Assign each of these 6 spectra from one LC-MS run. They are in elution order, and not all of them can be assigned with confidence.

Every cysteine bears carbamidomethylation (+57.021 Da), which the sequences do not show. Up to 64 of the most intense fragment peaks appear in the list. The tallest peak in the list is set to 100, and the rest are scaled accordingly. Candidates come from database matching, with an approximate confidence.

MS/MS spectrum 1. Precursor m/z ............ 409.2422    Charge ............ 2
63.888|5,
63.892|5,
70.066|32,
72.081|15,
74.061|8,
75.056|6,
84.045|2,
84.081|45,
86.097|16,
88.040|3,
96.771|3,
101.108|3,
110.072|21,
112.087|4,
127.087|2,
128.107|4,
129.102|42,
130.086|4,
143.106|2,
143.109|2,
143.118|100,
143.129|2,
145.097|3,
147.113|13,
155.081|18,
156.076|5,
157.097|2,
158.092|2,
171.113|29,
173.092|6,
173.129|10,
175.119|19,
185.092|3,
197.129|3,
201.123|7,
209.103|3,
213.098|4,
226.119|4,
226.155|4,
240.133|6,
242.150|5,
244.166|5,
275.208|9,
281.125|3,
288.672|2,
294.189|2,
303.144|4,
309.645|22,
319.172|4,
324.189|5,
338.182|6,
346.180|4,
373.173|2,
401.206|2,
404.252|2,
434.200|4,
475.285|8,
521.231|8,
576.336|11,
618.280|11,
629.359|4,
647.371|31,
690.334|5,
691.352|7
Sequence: GIATAEKK (fairly confident, 95%)
Matched intensity: 54%
Backbone bonds with an ion: 6 of 7
Explained peaks: T immonium (74.06), E-H2O immonium (84.05), K-NH3 immonium (84.08), L/I immonium (86.10), K immonium (101.11), y1-H2O (129.10), y1-NH3 (130.09), a2 (143.12), y1 (147.11), b2 (171.11), b3 (242.15), y2 (275.21), y5++ (288.67), y6++ (324.19), ATAE internal (373.17), y3 (404.25), y4 (475.29), y5 (576.34), y6-H2O (629.36), y6 (647.37)

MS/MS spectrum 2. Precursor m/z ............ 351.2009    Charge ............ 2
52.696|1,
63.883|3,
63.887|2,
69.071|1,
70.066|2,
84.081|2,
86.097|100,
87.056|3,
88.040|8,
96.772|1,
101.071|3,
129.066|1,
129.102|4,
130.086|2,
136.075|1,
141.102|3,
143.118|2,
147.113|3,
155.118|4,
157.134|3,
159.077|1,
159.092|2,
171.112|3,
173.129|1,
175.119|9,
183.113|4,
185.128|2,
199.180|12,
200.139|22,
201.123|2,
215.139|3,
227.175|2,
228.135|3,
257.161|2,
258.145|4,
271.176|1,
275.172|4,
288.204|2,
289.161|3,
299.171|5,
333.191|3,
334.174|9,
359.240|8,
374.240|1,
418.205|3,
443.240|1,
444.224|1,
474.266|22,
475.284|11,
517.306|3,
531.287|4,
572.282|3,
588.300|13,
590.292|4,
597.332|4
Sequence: LGGADLR (tentative, 60%); GAVDAIR (doubtful, 15%)
Another sequence also explains some of the peaks.
Explained peaks, assuming the first: L/I immonium (86.10), D immonium (88.04), GA-CO internal (101.07), GA internal (129.07), a2 (143.12), b2 (171.11), y1 (175.12), a3 (200.14), b3 (228.14), y2-NH3 (271.18), y2 (288.20), b4 (299.17), y4 (474.27), y5 (531.29)

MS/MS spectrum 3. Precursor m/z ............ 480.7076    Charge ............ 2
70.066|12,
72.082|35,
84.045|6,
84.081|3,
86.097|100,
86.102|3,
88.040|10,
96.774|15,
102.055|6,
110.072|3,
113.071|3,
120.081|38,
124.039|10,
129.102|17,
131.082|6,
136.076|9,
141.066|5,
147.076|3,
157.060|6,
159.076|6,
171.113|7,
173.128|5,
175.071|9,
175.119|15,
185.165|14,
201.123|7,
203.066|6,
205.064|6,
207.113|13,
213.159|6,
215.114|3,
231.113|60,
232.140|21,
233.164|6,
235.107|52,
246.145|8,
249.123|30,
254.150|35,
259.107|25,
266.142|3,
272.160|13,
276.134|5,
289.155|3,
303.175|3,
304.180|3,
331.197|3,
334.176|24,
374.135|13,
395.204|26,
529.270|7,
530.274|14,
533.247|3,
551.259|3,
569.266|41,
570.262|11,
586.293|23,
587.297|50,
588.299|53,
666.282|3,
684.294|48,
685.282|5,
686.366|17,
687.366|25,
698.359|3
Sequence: EFDSSYGR (fairly confident, 85%)
Matched intensity: 30%
Backbone bonds with an ion: 5 of 7
Explained peaks: E-H2O immonium (84.05), D immonium (88.04), a1 (102.06), F immonium (120.08), Y immonium (136.08), y1 (175.12), y2-NH3 (215.11), y2 (232.14), a2 (249.12), b2-H2O (259.11), y5-H2O++ (276.13), b3-H2O (374.14), y3 (395.20), y5-H2O (551.26), y5 (569.27), y6-H2O (666.28), y6 (684.29)

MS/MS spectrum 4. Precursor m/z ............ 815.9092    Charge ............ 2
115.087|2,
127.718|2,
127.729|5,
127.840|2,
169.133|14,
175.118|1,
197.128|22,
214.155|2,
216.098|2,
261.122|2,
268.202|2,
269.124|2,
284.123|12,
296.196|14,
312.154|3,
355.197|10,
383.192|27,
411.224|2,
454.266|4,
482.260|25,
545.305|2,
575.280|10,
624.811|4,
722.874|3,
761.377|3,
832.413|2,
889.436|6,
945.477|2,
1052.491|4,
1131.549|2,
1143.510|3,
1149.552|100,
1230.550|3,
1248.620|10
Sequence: unknown

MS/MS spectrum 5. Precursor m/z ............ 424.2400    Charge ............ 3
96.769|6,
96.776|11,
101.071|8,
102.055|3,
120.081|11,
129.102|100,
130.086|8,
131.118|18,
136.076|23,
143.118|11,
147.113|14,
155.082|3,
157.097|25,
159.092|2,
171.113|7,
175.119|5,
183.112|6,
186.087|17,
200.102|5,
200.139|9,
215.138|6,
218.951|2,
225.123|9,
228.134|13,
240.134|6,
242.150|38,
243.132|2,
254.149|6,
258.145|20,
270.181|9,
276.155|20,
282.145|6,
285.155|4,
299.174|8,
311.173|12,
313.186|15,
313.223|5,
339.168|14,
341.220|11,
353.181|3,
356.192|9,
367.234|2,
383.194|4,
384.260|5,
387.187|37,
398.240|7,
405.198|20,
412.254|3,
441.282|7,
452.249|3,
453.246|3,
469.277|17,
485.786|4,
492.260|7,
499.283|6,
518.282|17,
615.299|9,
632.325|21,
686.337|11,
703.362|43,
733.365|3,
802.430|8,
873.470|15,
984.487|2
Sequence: QIGVAVIWNDR (tentative, 45%)
Explained peaks: a1 (101.07), W immonium (159.09), y1 (175.12), b2-NH3 (225.12), GVA internal (228.13), b2 (242.15), IGV internal (270.18), b3-NH3 (282.15), b3 (299.17), IGVA internal (341.22), b4 (398.24), a5 (441.28), b5-NH3 (452.25), b5 (469.28), y5-NH3 (686.34), y5 (703.36), y6 (802.43), y7 (873.47)

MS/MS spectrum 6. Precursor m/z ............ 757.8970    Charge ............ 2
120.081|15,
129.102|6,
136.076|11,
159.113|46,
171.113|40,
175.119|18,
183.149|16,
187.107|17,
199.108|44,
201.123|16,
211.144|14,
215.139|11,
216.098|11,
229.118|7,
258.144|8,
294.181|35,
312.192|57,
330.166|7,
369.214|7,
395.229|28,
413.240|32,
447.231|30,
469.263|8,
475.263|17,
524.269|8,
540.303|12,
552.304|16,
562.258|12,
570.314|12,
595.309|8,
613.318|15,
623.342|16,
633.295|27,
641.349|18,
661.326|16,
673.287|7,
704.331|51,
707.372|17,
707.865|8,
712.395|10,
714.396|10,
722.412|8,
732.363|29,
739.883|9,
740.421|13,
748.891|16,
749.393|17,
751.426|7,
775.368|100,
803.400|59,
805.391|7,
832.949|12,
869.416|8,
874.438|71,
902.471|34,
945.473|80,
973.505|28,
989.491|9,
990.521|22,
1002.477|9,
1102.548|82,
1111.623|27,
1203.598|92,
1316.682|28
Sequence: TPITEAIAAADTQGR (fairly confident, 95%)
Matched intensity: 39%
Backbone bonds with an ion: 7 of 14
Explained peaks: a2 (171.11), y1 (175.12), b2 (199.11), b3-H2O (294.18), b3 (312.19), b4-H2O (395.23), b4 (413.24), b5-H2O (524.27), b6-H2O (595.31), b6 (613.32), y14++ (707.37), p-H2O++ (748.89), p-H2O++ iso1 (749.39), y9 (902.47), y10 (973.51), y11 (1102.55), y12 (1203.60), y13 (1316.68)

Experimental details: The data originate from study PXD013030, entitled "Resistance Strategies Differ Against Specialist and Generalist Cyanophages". Experimental condition: organism: Synechococcus; treatment: cyanophage infection. Protein digestion was performed with trypsin. Tandem mass spectra were obtained on Q Exactive by means of HCD fragmentation.